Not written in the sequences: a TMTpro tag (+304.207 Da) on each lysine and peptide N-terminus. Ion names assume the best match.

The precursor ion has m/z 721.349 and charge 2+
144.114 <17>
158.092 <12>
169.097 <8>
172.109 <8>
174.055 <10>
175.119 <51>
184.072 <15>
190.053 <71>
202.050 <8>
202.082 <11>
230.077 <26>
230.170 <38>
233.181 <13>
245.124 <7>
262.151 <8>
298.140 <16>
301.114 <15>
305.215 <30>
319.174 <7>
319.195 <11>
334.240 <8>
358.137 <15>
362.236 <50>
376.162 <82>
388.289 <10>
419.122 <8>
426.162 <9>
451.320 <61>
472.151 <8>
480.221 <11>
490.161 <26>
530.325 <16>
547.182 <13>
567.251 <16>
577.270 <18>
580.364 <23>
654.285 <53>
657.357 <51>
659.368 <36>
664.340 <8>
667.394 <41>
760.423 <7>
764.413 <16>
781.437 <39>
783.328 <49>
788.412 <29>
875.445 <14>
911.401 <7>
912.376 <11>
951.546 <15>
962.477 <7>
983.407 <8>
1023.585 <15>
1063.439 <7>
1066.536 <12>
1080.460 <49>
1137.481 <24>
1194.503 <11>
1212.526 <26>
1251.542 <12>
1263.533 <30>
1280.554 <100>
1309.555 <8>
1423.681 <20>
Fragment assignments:
ion	m/z
y1 +R	175.12
y3 +SW[Dioxidation]	480.22
y4 +S	567.25
y5 +S	654.29
y6 +E	783.33
y7 +E	912.38
y8 +A	983.41
y9 +P	1080.46
b1 +G	362.24
b3 +PA	530.33
b4 +E	659.37
b5 +E	788.41
b6 +S	875.45
b7 +S	962.48
y1-NH3	158.09
y2-NH3	376.16
y9-NH3	1063.44
a1	334.24
int. PAE	298.14
whole tag	305.22
Best match: GPAEESSSW[Dioxidation]R (90%)
PTMs: dioxidation on W9
Elemental formula: C54[13C]7H93N15[15N]2O23
Intensity explained: 38%
Bonds covered: 8 of 9
Protein: Eukaryotic translation initiation factor 3 subunit A (Eif3a, P23116)
Precursor neutral mass: 1440.683 Da
Order not fixed by the main ion series: S8-W9

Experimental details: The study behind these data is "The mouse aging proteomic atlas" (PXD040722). Species sampled: Mus musculus. Experimental condition: strain: C57BL/6J; genotype: wild type; mixed in run: ages 6, 15, 24 and 30 months. Enzyme used for proteolysis: trypsin. Acquired on Orbitrap Fusion Lumos.